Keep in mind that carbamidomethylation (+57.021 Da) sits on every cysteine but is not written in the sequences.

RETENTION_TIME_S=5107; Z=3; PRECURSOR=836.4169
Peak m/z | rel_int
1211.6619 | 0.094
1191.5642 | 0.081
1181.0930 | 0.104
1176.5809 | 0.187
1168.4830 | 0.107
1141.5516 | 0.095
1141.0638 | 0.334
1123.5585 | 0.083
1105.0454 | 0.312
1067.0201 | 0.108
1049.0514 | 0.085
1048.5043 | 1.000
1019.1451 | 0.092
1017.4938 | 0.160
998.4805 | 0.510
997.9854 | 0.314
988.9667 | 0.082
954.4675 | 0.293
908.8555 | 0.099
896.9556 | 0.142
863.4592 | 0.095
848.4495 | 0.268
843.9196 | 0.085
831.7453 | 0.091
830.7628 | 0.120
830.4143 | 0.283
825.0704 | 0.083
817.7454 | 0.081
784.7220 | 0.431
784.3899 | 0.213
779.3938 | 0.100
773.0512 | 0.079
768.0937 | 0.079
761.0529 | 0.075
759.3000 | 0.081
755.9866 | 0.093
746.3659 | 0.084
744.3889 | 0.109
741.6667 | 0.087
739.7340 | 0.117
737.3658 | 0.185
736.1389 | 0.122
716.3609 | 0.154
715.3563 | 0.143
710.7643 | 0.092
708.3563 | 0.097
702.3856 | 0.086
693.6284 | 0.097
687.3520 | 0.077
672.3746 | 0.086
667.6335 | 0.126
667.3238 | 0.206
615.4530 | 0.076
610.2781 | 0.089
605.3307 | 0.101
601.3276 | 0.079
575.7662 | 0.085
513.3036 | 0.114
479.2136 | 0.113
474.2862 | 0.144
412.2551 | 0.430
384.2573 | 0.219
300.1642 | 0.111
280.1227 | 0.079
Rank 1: unknown
Precursor neutral mass: 2506.229 Da

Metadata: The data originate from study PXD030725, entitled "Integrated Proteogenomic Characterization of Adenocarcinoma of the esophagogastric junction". organism=Homo sapiens. Protease used: trypsin. MS instrument: autoflex.